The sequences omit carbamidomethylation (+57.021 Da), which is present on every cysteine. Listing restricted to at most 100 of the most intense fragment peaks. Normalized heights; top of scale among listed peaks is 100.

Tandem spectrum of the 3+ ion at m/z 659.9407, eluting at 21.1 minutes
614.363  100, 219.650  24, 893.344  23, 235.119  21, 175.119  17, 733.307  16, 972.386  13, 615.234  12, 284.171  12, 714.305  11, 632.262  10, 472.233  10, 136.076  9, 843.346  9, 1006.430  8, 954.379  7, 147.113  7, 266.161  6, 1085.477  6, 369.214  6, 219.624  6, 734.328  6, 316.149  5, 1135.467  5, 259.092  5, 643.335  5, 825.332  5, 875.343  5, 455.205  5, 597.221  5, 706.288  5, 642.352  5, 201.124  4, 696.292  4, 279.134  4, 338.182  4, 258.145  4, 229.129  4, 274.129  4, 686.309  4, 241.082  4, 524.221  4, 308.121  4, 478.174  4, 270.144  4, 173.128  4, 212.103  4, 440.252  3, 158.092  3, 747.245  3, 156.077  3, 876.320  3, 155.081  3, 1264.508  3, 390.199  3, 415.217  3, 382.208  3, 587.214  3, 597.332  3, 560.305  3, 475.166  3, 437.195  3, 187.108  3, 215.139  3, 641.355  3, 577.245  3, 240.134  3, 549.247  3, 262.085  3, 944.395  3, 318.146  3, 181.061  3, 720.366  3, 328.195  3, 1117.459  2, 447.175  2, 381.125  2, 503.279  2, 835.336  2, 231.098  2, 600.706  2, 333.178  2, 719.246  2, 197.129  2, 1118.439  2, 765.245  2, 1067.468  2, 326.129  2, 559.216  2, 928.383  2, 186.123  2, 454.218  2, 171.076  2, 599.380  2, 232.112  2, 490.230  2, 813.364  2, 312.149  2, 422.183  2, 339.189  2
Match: HPGYCVEELCTCGMHK (prob. 99%)
Modifications: only the fixed ones
Theoretical neutral mass: 1976.8001 Da
Intensity explained: 49%
Bond coverage: 13 of 15
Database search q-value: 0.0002
Species: Toxoplasma gondii
Peak labels: 136.08 Y immonium, 147.11 y1, 155.08 PG internal, 231.10 EE-CO internal, 235.12 b2, 241.08 EE-H2O internal, 259.09 EE internal, 262.09 CT internal, 266.16 y2-H2O, 274.13 b3-H2O, 284.17 y2, 308.12 b5++, 318.15 PGY internal, 326.13 GMH internal, 381.13 GYC internal, 415.22 y3, 422.18 b7++, 437.20 b4-H2O, 447.18 y7++, 455.21 b4, 472.23 y4, 478.17 PGYC internal, 577.25 PGYCV internal, 597.22 b5-H2O, 615.23 b5, 632.26 y5, 686.31 a6, 696.29 b6-H2O, 706.29 PGYCVE internal, 714.31 b6, 733.31 y6, 825.33 b7-H2O, 835.34 y13-NH3++, 843.35 b7, 875.34 y7-H2O, 876.32 y7-NH3, 893.34 y7, 944.40 a8, 954.38 b8-H2O, 972.39 b8, 1006.43 y8, 1067.47 b9-H2O, 1085.48 b9, 1117.46 y9-H2O, 1118.44 y9-NH3, 1135.47 y9, 1264.51 y10

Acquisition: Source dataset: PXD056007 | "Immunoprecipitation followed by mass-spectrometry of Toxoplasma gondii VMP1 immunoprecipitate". The sample derives from Toxoplasma gondii RH. The digesting enzyme was trypsin. Peptides were fragmented with HCD and the spectra were recorded on Q Exactive HF.